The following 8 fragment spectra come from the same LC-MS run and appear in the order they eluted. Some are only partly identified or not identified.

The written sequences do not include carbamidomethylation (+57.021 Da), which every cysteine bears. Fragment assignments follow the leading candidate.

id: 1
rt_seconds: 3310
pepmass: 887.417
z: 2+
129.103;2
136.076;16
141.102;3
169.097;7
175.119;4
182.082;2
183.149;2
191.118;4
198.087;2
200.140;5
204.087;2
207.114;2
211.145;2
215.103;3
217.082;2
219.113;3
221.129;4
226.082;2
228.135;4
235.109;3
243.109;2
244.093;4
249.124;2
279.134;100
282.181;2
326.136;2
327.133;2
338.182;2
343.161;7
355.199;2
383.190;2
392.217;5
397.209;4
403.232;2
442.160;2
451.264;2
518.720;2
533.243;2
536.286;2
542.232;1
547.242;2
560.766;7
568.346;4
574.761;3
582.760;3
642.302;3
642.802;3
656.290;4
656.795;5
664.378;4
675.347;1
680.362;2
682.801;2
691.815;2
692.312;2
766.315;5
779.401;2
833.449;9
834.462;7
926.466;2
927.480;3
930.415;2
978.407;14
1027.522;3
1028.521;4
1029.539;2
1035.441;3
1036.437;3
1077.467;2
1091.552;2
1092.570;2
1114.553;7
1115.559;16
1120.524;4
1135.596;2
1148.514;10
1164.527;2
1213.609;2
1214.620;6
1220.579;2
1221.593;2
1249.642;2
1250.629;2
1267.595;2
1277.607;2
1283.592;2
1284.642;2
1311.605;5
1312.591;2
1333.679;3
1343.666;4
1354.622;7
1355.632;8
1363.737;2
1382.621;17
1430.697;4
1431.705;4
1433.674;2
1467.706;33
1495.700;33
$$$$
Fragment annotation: {"y1+ +Y": 182.082, "y2+ +P": 279.134, "y3+ +L": 392.217, "b2+ +AF": 219.113, "b9+": 978.407, "b10+ +G": 1035.441, "b11+ +I": 1148.514, "b11++": 574.761, "b12++ +Y": 656.290, "b13+ +A": 1382.621, "b13++": 691.815, "b14+ +L": 1495.700, "b13-H2O++": 682.801, "a2+": 191.118, "a11+": 1120.524, "a13+": 1354.622, "a14+": 1467.706, "LP-CO internal": 183.149, "FS-CO internal": 207.114, "LP internal": 211.145, "FS internal": 235.109, "ALP internal": 282.181, "PDGI internal": 383.190, "imm(Y)": 136.076, "b12++ 13C": 656.795, "b13++ 13C": 692.312, "b10+ 13C": 1036.437, "a13+ 13C": 1355.632}
Putative IDs: {"AFSCSGRPDGIYALPY": "confident"}
Bonds covered: 8 of 15; Observed mass: 1772.819 Da; Termini: one end was not made by the enzyme

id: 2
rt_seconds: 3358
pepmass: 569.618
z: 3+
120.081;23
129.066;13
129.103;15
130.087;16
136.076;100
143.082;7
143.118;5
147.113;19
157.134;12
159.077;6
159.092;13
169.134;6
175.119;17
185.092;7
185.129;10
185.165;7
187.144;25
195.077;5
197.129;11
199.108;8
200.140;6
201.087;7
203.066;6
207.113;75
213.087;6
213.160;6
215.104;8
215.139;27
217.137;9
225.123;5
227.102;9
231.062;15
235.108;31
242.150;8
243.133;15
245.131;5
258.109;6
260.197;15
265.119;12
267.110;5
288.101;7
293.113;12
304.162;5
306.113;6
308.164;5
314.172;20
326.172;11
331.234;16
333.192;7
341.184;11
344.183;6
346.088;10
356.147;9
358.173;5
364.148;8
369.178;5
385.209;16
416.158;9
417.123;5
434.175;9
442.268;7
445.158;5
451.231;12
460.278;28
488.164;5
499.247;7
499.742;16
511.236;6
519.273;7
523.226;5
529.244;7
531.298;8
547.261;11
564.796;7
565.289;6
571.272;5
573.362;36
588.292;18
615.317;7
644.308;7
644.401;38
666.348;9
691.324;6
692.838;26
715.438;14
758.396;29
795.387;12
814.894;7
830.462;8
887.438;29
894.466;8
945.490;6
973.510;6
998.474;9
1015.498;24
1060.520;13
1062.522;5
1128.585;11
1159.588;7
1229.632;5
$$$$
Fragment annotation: {"y1+ +K": 147.113, "y2+ +L": 260.197, "y3+ +A": 331.234, "y4+ +E": 460.278, "y5+ +I": 573.362, "y6+ +A": 644.401, "y7+ +A": 715.438, "y8+ +D": 830.462, "y9+ +D": 945.490, "y10+ +D": 1060.520, "y11+ +V": 1159.588, "b2+ +GA": 129.066, "b5+ +SSM": 434.175, "b6+ +I": 547.261, "y1-H2O+": 129.103, "y1-NH3+": 130.087, "y4-H2O+": 442.268, "b5-H2O+": 416.158, "b6-H2O+": 529.244, "DAA internal": 258.109, "SSM-H2O internal": 288.101, "SSM internal": 306.113, "AIE internal": 314.172, "DDD internal": 346.088, "AAIE internal": 385.209, "DDDA internal": 417.123, "VDDD internal": 445.158}
Putative IDs: {"GASSMIVDDDAAIEALK selected as M+1": "confident"}
Bonds covered: 13 of 16; Observed mass: 1705.832 Da (M+1 peak)

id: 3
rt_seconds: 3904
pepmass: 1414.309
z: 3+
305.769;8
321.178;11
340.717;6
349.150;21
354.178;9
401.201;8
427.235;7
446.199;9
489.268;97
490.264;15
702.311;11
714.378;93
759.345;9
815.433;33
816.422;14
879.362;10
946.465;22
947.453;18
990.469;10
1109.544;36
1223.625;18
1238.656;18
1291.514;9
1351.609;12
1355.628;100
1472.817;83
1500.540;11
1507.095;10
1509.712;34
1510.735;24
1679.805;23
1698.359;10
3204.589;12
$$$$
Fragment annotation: {"y3+ +SSK": 321.178, "y5+ +PA": 489.268, "y7+ +PQ": 714.378, "y8+ +T": 815.433, "y9+ +M": 946.465, "y10+ +Y": 1109.544, "y14+": 1509.712, "y16+ +GL": 1679.805, "b3+ +AYN": 349.150, "b4+ +P": 446.199, "b7+ +AGQ": 702.311, "b8+ +G": 759.345, "PAGQ internal": 354.178, "LGTE internal": 401.201}
Putative IDs: {"AYNPAGQGSFDTNSCNTIQNAYNAGLGTEIYMTPQPASSK selected as M+2": "possible", "AYNPAGQGSFDTNSCN(+0.98)TIQNAYNAGLGTEIYMTPQPASSK selected as M+1": "unlikely", "AYNPAGQGSFDTNSCNTIQN(+0.98)AYNAGLGTEIYMTPQPASSK selected as M+1": "unlikely", "AYNPAGQGSFDTN(+0.98)SCNTIQNAYNAGLGTEIYMTPQPASSK selected as M+1": "unlikely"}
Observed mass: 4239.905 Da (M+2 peak)

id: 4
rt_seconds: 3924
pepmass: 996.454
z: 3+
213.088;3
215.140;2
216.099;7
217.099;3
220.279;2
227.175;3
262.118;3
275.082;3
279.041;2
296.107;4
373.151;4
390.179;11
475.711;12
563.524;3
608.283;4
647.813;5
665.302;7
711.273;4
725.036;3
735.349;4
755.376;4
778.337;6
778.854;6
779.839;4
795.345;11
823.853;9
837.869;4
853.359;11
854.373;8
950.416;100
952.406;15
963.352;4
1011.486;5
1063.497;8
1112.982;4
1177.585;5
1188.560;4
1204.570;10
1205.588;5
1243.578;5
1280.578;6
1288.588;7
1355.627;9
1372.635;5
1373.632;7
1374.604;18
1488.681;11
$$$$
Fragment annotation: {"y5+": 608.283, "y6+ +G": 665.302, "y8+ +GM": 853.359, "y9+ +P": 950.416, "y9++": 475.711, "y10+ +I": 1063.497, "b2+ +LI": 227.175, "b9+": 1011.486, "b11+ +MT": 1243.578, "b12+ +E": 1372.635, "b14++ +NC": 823.853, "y7-H2O+": 778.337, "IT internal": 215.140, "NF internal": 262.118, "NC internal": 275.082, "b12+ 13C": 1373.632}
Putative IDs: {"LITTAMDHQMTENCYLIPGMGNFGDR selected as M+2": "probable"}
Bonds covered: 10 of 25; Observed mass: 2986.340 Da (M+2 peak)

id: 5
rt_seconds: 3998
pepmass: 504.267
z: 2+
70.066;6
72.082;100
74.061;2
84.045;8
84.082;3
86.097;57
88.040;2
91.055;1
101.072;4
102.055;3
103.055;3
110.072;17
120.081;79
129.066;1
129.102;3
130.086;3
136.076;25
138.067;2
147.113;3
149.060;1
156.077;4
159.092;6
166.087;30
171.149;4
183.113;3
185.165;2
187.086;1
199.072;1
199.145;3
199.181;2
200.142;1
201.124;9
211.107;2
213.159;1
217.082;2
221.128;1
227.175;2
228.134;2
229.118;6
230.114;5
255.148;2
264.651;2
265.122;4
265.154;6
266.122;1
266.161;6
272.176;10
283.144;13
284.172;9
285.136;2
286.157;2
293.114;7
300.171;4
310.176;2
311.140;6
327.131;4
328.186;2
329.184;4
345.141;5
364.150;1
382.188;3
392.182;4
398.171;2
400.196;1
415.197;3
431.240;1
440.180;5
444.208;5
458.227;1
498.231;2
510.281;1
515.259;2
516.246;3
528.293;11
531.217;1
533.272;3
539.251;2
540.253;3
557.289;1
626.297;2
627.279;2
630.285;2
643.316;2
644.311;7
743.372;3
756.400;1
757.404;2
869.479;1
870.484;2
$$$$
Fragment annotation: {"y1+ +F": 166.087, "y2+ +V": 265.154, "b2+ +WI": 300.171, "b3+ +D": 415.197, "b4+ +T": 516.246, "b5+ +Q": 644.311, "b6+ +V": 743.372, "b4-H2O+": 498.231, "b5-H2O+": 626.297, "b5-NH3+": 627.279, "a2+": 272.176, "VV-CO internal": 171.149, "DT-H2O internal": 199.072, "VV internal": 199.145, "ID-CO internal": 201.124, "DT internal": 217.082, "QV internal": 228.134, "ID internal": 229.118, "TQ internal": 230.114, "DTQ-H2O internal": 327.131, "TQV internal": 329.184, "DTQ internal": 345.141, "DTQV internal": 444.208, "IDTQ internal": 458.227, "imm(V)": 72.082, "imm(T)": 74.061, "imm(Q-NH3)": 84.045, "imm(L/I)": 86.097, "imm(D)": 88.040, "imm(Q)": 101.072, "imm(F)": 120.081, "imm(W)": 159.092}
Putative IDs: {"WIDTQVVF": "probable"}
Bonds covered: 6 of 7; Observed mass: 1006.519 Da; Termini: one end was not made by the enzyme

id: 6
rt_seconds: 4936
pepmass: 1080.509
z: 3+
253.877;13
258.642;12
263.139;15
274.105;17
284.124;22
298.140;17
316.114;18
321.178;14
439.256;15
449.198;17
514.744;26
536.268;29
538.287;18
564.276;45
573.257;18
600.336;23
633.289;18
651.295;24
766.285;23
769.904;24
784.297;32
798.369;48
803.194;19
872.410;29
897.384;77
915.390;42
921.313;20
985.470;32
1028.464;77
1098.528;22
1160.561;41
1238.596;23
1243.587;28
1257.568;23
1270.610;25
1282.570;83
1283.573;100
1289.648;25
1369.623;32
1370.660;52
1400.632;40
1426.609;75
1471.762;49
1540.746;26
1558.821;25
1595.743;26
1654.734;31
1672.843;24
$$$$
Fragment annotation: {"y3+ +SSK": 321.178, "y5+ +NT": 536.268, "y6+ +D": 651.295, "y7+ +F": 798.369, "y11+": 1282.570, "y12+ +S": 1369.623, "y13+ +G": 1426.609, "y15+ +DL": 1654.734, "b8+": 915.390, "b9+ +L": 1028.464, "b9++": 514.744, "b10++ +V": 564.276, "b13+ +DSA": 1400.632, "y6-H2O+": 633.289, "b7-H2O+": 784.297, "b8-H2O+": 897.384, "b8-H2O++": 449.198, "DSA internal": 274.105, "y11+ 13C": 1283.573}
Putative IDs: {"MHEETSSILVDSAIADLGSPSNWFDNTSSK selected as M+1": "probable"}
Bonds covered: 12 of 29; Observed mass: 3238.505 Da (M+1 peak)

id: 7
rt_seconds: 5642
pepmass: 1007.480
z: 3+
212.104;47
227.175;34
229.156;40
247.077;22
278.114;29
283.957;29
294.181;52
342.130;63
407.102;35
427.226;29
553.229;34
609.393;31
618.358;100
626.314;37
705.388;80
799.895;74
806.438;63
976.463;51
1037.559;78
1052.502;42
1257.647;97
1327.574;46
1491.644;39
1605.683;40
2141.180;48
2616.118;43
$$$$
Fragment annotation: {"y2+ +FK": 294.181, "y5+ +PNL": 618.358, "y6+ +S": 705.388, "y7+ +T": 806.438, "y9+ +DM": 1052.502, "y11+ +DC": 1327.574, "b2+ +IL": 227.175, "b10+": 1037.559, "CDM internal": 407.102, "PQSVVD internal": 626.314}
Putative IDs: {"ILANPQSVVDMFVNYDCDMTSPNLFK selected as M+2": "probable"}
Bonds covered: 8 of 25; Observed mass: 3019.418 Da (M+2 peak)

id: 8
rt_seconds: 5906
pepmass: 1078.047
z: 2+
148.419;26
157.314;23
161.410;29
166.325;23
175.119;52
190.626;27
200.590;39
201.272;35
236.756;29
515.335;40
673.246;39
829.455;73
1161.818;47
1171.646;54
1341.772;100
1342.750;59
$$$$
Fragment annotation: {"y1+ +R": 175.119, "y4+ +ILN": 515.335, "y7+ +AQD": 829.455, "y11+": 1171.646}
Putative IDs: {"GTSTFDGFGIASAIAQDILNR selected as M+1": "probable"}
Bonds covered: 4 of 20; Observed mass: 2154.079 Da (M+1 peak)

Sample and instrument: Digested with trypsin. The fragments were produced by HCD.